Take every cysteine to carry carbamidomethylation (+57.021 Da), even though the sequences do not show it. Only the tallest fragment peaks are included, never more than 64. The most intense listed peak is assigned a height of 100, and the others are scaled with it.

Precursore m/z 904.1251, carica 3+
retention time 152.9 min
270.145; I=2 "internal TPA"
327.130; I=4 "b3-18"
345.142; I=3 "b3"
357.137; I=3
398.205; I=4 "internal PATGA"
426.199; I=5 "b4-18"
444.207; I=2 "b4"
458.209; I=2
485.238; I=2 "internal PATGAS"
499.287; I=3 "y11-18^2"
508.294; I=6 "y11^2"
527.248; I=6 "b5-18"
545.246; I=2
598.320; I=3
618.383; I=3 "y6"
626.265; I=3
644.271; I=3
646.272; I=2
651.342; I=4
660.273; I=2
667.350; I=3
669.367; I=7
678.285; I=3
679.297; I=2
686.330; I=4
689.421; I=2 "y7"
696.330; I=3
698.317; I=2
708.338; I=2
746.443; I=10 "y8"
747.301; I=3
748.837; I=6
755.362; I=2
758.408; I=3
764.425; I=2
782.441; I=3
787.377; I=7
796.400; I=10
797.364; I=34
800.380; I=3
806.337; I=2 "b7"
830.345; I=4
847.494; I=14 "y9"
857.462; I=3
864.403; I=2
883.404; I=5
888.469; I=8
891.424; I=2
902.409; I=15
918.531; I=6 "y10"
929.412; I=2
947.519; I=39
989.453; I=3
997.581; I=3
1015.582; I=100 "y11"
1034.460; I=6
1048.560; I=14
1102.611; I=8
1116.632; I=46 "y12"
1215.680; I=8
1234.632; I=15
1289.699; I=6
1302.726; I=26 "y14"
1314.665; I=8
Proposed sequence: ENTVTCTLSDSTVSVTPATGASLALSK (0.90)
Mods: only the fixed ones; Formula: C112H192N30O45S; Calculated mass: 2709.3379 Da; Intensity explained: 47%; Backbone bonds with an ion: 11 of 26; Neutral mass: 2709.353 Da

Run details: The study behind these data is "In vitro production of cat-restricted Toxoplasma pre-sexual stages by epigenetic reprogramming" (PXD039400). The study's record names Homo sapiens and Toxoplasma gondii RH. Recorded for this sample: strain: RH AP2XII-1 mAID / AP2XI-2 mAID; material: infected human foreskin fibroblast cells; genotype: AP2XII-1 and AP2XI-2 conditional double knockdown (auxin-inducible degron); treatment: indole-3-acetic acid (AP2 depletion); time: 48 h; medium: DMEM with 10% fetal bovine serum. Digestion was done with trypsin. Measurements were performed with Q Exactive HF as the instrument.